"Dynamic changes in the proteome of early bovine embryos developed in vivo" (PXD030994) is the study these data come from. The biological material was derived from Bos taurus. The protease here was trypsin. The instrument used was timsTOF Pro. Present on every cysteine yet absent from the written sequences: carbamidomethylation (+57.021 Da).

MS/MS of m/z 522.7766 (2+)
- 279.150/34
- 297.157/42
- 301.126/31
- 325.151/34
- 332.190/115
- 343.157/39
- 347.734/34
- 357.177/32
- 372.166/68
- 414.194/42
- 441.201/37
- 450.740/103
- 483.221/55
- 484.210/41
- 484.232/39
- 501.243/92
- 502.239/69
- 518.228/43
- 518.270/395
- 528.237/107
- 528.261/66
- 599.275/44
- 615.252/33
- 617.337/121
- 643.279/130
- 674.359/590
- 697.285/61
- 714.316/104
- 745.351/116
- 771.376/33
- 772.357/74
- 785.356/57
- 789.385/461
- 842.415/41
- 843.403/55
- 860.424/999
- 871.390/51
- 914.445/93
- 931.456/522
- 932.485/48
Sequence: LAADGVWNAK
Match confidence: 0.99
Modifications: none | Precursor mass error: -1.3 ppm | Intensity explained: 71% | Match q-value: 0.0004 | From protein: NACHT, LRR and PYD domains-containing protein 5 (NLRP5, Q647I9) | Location: 435-444 | Protein's organism: Bos taurus | Observed mass: 1043.539 Da
What each peak is: 301.126 = internal WN; 332.190 = y3; 343.157 = internal ADGV; 372.166 = internal WNA; 501.243 = y4-17; 518.270 = y4; 617.337 = y5; 674.359 = y6; 771.376 = y7-18; 772.357 = y7-17; 789.385 = y7; 842.415 = y8-18; 843.403 = y8-17; 860.424 = y8; 931.456 = y9